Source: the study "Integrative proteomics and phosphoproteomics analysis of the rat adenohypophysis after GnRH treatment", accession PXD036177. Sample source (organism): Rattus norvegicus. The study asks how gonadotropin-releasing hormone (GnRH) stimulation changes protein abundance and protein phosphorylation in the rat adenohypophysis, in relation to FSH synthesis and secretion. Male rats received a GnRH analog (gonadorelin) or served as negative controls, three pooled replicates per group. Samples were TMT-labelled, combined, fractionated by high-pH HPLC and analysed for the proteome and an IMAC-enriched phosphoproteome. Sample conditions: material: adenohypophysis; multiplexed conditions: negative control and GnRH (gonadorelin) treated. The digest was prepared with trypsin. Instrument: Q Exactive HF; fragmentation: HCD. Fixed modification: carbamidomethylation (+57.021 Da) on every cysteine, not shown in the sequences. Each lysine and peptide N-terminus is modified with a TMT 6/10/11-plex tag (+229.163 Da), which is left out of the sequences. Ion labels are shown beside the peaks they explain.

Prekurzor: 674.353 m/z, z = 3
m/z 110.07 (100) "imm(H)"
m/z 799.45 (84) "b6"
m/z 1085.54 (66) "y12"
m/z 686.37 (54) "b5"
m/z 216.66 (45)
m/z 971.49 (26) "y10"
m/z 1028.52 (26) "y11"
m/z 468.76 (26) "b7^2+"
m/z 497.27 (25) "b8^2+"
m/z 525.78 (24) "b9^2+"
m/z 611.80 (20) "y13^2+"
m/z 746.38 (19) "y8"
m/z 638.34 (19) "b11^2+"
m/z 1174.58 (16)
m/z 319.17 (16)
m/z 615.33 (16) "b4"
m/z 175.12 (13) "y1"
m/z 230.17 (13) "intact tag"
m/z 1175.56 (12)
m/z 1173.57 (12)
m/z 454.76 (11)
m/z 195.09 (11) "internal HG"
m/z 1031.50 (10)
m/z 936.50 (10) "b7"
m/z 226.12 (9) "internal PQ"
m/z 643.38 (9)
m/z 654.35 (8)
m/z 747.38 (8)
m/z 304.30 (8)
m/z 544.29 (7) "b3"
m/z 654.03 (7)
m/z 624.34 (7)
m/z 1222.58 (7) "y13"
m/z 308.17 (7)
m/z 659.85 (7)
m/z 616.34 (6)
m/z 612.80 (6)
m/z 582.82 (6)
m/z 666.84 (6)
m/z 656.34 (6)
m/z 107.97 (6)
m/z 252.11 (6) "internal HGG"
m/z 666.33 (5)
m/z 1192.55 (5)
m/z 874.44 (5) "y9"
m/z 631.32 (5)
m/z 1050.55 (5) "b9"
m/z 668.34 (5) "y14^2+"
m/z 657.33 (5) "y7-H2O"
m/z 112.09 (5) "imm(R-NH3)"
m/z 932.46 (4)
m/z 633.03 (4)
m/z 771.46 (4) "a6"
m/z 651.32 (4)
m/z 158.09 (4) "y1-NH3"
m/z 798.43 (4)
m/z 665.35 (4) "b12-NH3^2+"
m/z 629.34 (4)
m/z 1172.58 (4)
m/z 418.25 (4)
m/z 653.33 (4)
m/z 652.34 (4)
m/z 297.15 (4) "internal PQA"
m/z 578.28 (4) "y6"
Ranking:
  GEQAALHGGPQAPATGSSR (confident)
Mods: only the fixed ones
Molecular formula: C81[13C]4H138N27[15N]O29
Neutral mass: 2020.037 Da